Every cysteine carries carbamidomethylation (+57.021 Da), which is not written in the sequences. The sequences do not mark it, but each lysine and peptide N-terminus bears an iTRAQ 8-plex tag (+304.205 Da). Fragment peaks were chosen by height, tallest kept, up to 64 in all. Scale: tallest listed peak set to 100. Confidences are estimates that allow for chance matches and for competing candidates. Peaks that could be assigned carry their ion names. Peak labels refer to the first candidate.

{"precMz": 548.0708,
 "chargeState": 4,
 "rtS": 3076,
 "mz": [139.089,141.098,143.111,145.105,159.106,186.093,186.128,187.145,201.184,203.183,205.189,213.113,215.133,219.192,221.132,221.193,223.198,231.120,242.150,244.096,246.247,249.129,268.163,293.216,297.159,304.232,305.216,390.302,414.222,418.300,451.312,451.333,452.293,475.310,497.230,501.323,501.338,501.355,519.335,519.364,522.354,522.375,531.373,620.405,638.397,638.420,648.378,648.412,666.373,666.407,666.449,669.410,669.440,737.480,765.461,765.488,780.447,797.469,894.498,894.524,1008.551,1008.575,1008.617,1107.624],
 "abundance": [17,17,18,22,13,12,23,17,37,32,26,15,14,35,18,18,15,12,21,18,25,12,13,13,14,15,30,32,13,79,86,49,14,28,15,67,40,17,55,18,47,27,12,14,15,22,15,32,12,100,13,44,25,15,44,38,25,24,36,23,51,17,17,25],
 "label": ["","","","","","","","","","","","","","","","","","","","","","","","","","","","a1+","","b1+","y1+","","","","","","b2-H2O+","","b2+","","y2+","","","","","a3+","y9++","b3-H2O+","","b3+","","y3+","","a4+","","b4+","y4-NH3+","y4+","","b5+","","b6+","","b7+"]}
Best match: ITFVENVATLQFAK (prob. 0.99)
Modified residues: only the fixed ones | Theoretical neutral mass: 2188.2717 Da | Explained intensity: 42% | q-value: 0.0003 | Taxon: Felis catus | Precursor neutral mass: 2188.254 Da | Residues whose order the peaks leave open: A8-L10

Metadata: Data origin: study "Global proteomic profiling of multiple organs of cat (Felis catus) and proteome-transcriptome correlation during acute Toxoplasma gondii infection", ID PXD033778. The biological material was derived from Felis catus. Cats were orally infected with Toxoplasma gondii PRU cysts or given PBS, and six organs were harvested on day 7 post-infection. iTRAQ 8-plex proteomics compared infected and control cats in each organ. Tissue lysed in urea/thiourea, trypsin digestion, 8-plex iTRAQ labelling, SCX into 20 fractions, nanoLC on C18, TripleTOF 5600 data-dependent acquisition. Digestion of the proteins employed trypsin. Source instrument: TripleTOF 5600.